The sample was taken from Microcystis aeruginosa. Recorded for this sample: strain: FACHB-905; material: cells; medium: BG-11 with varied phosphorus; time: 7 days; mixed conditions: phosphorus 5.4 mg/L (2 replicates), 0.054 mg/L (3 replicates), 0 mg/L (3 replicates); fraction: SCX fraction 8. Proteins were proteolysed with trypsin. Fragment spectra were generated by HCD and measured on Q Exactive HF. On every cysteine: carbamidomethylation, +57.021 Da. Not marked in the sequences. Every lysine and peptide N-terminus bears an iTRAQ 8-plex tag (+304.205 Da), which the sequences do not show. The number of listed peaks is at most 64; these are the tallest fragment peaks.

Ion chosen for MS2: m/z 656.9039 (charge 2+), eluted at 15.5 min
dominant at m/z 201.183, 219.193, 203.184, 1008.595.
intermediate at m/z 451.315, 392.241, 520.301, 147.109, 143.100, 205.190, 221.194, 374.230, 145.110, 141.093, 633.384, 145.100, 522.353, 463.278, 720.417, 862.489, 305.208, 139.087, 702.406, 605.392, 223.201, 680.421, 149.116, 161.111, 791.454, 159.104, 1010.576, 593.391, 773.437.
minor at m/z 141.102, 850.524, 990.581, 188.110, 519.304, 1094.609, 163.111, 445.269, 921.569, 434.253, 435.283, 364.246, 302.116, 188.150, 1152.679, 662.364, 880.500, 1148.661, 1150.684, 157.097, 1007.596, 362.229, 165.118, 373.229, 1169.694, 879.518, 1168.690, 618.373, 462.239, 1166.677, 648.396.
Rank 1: SAGLSAAK
Chance of being right: 99%
Mass error: -3.0 ppm
Matched intensity: 31%
Bonds covered: 7 of 7
Source protein: Phycocyanin alpha subunit (cpcA1, B0JHB6)
Residues: 35-42
Neutral mass: 1311.793 Da
Cleavage: one end was not made by the enzyme
What each peak is:
451.32  y1+ +K
522.35  y2+ +A
593.39  y3+ +A
680.42  y4+ +S
850.52  y6+ +GL
921.57  y7+ +A
392.24  b1+ +S
463.28  b2+ +A
520.30  b3+ +G
633.38  b4+ +L
720.42  b5+ +S
791.45  b6+ +A
862.49  b7+ +A
445.27  b2-H2O+
702.41  b5-H2O+
773.44  b6-H2O+
364.25  a1+
435.28  a2+
605.39  a4+
648.40  parent-NH3++